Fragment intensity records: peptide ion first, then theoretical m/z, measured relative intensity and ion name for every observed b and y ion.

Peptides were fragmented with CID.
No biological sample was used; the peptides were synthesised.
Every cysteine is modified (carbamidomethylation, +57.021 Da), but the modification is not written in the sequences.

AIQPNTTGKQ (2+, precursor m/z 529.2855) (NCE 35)
185.13	12	b2
275.17	2	y2
313.19	31	b3
332.19	6	y3
410.24	1	b4
433.24	5	y4
437.22	48	y8++
456.25	4	b9++
493.77	2	y9++
625.33	2	b6
648.33	1	y6
726.38	3	b7
745.38	100	y7
783.40	2	b8
873.44	13	y8
911.49	11	b9

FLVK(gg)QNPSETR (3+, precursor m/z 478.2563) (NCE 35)
261.16	33	b2
276.17	6	y2
295.15	36	y5++
352.17	7	y6++
360.23	10	b3
365.72	2	b5++
405.21	12	y3
416.20	6	y7++
422.74	16	b6++
471.26	1	b7++
492.24	8	y4
514.78	3	b8++
537.27	24	y8++
579.30	9	b9++
586.80	100	y9++
589.29	35	y5
602.37	11	b4
643.35	7	y10++
703.34	4	y6
730.42	3	b5
831.40	1	y7
844.47	8	b6

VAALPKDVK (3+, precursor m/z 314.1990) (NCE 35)
147.11	1	y1
171.11	11	b2
246.18	12	y2
293.68	6	y5++
348.21	6	b7++
350.22	3	y6++
385.74	66	y7++
421.26	100	y8++
586.36	6	y5

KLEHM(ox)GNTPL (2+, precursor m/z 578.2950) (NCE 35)
229.15	73	y2
242.19	4	b2
330.20	10	y3
356.68	4	b6++
371.23	8	b3
393.18	4	y7++
413.70	4	b7++
457.71	10	y8++
464.22	21	b8++
501.27	6	y5
508.29	21	b4
512.75	65	b9++
514.25	21	y9++
648.30	13	y6
655.32	12	b5
712.34	6	b6
785.36	17	y7
826.39	13	b7
914.40	10	y8
927.44	100	b8
1027.49	13	y9

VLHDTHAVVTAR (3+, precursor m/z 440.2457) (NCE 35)
175.12	5	y1
213.16	10	b2
246.16	7	y2
308.69	5	y6++
347.20	15	y3
350.22	7	b3
352.18	27	b6++
377.22	5	y7++
387.70	56	b7++
427.75	56	y8++
446.27	32	y4
465.25	22	b4
485.26	17	y9++
486.77	7	b9++
545.34	41	y5
553.79	100	y10++
566.29	5	b5
572.81	5	b11++
610.33	10	y11++
616.38	15	y6
703.35	7	b6
774.39	2	b7

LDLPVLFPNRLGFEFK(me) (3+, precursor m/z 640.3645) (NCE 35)
229.12	5	b2
308.20	8	y2
342.20	12	b3
538.32	3	b5
561.31	14	y9++
634.84	10	y10++
651.41	3	b6
691.39	11	y11++
740.92	26	y12++
741.93	5	b13++
789.45	100	y13++
798.48	4	b7
806.45	3	b14++
845.99	40	y14++
903.50	10	y15++

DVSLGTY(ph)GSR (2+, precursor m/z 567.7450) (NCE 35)
175.12	2	y1
215.10	15	b2
262.15	2	y2
302.13	14	b3
319.17	14	y3
360.64	2	y6++
415.22	11	b4
417.18	6	y7++
460.70	94	y8++
472.24	7	b5
510.23	4	y9++
562.20	11	y4
663.25	15	y5
720.27	100	y6
816.32	8	b7
833.36	21	y7
873.34	2	b8
920.39	41	y8
960.37	2	b9

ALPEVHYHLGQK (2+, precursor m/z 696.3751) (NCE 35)
332.19	2	y3
445.28	3	y4
491.27	2	y8++
510.29	1	b5
582.34	4	y5
604.31	100	y10++
623.32	3	b11++
647.35	3	b6
660.86	2	y11++
745.40	6	y6
810.41	2	b7
882.46	9	y7
947.47	2	b8
981.53	3	y8
1060.56	2	b9
1207.62	5	y10

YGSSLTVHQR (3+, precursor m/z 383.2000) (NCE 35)
175.12	3	y1
221.09	18	b2
270.16	3	y4++
303.18	3	y2
308.12	2	b3
320.68	5	y5++
377.22	53	y6++
420.74	9	y7++
440.24	6	y3
464.25	76	y8++
492.76	100	y9++
539.30	2	y4
640.35	3	y5

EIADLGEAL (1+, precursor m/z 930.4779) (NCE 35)
429.20	6	b4
502.29	6	y5
542.28	15	b5
599.30	10	b6
617.31	9	y6
688.35	9	y7
728.35	54	b7
799.38	100	b8

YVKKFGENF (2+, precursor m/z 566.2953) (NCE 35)
166.09	1	y1
263.14	29	b2
280.13	8	y2
391.23	3	b3
409.17	3	y3
426.73	12	b7++
435.23	57	y7++
466.19	7	y4
483.76	31	b8++
484.76	19	y8++
519.33	9	b4
613.26	10	y5
666.40	6	b5
723.42	5	b6
741.36	44	y6
852.46	41	b7
869.45	100	y7
966.50	3	b8
968.52	4	y8

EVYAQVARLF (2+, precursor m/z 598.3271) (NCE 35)
229.12	6	b2
279.17	39	y2
367.22	6	y6++
392.18	5	b3
402.74	2	y7++
435.27	53	y3
459.25	82	b8++
463.22	11	b4
484.27	27	y8++
506.31	95	y4
515.79	100	b9++
533.81	3	y9++
591.28	4	b5
605.38	44	y5
690.35	23	b6
733.44	30	y6
761.38	23	b7
804.47	22	y7
917.48	60	b8
967.54	24	y8
1030.57	32	b9